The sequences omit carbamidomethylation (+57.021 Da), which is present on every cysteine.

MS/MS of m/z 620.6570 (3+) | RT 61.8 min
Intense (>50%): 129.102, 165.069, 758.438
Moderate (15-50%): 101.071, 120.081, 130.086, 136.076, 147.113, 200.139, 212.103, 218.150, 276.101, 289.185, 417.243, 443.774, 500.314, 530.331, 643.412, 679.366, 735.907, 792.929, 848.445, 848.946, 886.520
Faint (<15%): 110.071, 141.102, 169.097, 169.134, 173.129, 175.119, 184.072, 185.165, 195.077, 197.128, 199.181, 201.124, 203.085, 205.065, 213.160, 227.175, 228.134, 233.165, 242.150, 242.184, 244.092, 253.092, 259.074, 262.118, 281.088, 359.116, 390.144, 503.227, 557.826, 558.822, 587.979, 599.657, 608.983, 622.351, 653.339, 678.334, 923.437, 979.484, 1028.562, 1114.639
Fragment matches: 129.10 (y(1)-H2O), 758.44 (y(7)), 147.11 (y(1)), 200.14 (y(2)-H2O), 530.33 (y(5)), 679.37 (y(12)++), 848.95 (y(15)-NH3++ isotope), 289.19 (y(3)), 218.15 (y(2)), 276.10 (b(2)), 443.77 (y(8)++), 848.45 (y(15)-NH3++), 792.93 (y(14)++), 500.31 (y(9)++), 101.07 (imm. Q), 212.10 (b(2)-CH4SO), 130.09 (y(1)-NH3), 735.91 (y(13)++), 643.41 (y(6)), 886.52 (y(8)), 417.24 (y(4)), 199.18 (int IL-CO), 228.13 (int NI), 259.07 (b(2)-NH3), 503.23 (b(4)), 390.14 (b(3)), 244.09 (int NE), 201.12 (y(2)-NH3), 622.35 (y(11)++), 1114.64 (y(10)), 227.18 (int IL), 242.15 (int LQ), 557.83 (y(10)++), 242.18 (int LK), 359.12 (int NED)
Suggested sequence: M(+15.99)QNINEDLKDILQAAK, probability 0.99
Modified residues: oxidation on M1
Explained intensity: 68%
Backbone bonds with an ion: 14 of 15
Protein match: Activating signal cointegrator 1 complex subunit 3 (Ascc3, E9PZJ8)
Position in protein: 63-78
Taxon: Mus musculus

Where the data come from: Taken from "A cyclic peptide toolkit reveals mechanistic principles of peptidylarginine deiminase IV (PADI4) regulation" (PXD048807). The material is from Mus musculus. The enzyme used for digestion was trypsin. Fragment spectra were generated by HCD and measured on Q Exactive.